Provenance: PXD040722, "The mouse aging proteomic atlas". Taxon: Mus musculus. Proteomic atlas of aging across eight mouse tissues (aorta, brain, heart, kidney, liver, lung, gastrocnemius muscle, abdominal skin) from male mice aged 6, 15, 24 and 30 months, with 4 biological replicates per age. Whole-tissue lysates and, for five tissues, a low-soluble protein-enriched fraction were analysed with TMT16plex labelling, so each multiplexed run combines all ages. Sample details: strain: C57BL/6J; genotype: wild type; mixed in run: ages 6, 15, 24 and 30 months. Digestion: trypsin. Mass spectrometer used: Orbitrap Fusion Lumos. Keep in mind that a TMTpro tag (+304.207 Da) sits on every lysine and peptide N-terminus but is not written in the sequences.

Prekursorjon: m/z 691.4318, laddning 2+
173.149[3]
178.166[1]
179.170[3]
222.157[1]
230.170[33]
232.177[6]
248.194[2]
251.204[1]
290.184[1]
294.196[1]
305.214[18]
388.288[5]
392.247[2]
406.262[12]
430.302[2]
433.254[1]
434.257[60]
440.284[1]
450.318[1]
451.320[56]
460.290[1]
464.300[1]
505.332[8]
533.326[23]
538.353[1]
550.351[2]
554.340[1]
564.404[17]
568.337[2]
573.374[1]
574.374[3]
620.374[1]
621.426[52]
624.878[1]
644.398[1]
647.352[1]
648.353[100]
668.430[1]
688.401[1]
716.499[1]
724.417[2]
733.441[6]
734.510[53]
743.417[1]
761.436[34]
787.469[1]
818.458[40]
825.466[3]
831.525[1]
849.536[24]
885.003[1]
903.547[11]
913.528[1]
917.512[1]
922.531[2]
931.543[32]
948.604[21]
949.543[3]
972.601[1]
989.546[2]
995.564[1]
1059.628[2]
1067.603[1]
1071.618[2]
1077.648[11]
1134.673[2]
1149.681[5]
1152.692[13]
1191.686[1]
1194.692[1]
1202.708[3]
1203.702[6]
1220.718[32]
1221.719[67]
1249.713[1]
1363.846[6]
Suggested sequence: EVDLGLK (prob. 0.99)
Modifications: only the fixed ones
Elemental formula: C50[13C]14H110N10[15N]4O18
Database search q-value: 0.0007
Source protein: Low-density lipoprotein receptor-related protein 2 (Lrp2, A2ARV4)
Measured neutral mass: 1380.849 Da
Annotated peaks:
mz,ion
305.214,intact tag
406.262,a1
434.257,b1
451.320,y1
505.332,a2
533.326,b2
564.404,y2
621.426,y3
648.353,b3
716.499,y4-18
733.441,a4
734.510,y4
761.436,b4
818.458,b5
831.525,y5-18
849.536,y5
903.547,a6
913.528,b6-18
931.543,b6
948.604,y6